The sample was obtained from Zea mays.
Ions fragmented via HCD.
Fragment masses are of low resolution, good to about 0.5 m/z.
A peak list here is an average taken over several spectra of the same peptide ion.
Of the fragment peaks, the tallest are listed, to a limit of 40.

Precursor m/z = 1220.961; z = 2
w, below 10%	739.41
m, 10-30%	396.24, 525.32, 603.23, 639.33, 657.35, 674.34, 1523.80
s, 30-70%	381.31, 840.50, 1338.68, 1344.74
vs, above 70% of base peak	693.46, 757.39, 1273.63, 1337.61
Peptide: WQDEDDEDAGFNDFGGM[+15.9949]DFSK - 90%
Mods: oxidation on M17 | Formula: C104H137N25O42S | Calculated mass: 2439.9074 Da
Fragment assignments: y3 at 381.31; b5-NH3 at 657.35; b5 at 674.34; y7-H2O at 739.41; y7 at 757.39; y12 at 1337.61; y12 13C at 1338.68; y14 at 1523.80